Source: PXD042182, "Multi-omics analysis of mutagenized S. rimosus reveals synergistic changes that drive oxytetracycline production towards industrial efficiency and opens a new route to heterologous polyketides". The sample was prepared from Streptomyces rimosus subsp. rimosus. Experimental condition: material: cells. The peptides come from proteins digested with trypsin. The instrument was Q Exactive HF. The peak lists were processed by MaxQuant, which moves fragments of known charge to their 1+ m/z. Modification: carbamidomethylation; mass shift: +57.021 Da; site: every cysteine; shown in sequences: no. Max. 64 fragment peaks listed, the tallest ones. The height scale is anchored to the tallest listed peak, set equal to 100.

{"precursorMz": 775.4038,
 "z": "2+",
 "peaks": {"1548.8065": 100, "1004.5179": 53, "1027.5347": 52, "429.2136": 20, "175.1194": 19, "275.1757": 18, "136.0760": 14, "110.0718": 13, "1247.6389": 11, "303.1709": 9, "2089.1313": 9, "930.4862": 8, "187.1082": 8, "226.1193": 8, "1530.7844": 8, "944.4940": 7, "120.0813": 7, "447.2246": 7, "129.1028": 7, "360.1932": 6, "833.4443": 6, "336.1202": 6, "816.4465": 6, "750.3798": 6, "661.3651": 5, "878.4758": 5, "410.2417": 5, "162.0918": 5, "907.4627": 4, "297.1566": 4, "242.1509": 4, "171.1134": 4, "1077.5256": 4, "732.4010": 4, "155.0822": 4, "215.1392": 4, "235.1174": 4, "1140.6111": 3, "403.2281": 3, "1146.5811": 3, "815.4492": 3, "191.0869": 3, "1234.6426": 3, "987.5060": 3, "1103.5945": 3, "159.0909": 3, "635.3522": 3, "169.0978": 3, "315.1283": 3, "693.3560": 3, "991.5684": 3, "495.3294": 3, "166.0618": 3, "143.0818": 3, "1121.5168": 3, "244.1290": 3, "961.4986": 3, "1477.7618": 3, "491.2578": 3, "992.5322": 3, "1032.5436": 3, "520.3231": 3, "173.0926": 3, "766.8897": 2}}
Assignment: [Delta:H(2)C(2)]-LYGSVPGAQAEYLR, weak
Peak annotations: immonium Y 136.0760, y1 175.1194, internal PGA 226.1193, internal GSV 244.1290, a2 275.1757, b2 303.1709, b3 360.1932, b4-H2O 429.2136, b4 447.2246, prec-NH3 2+ 766.8897, y8 907.4627, y9 1004.5179, y10 1103.5945, y12 1247.6389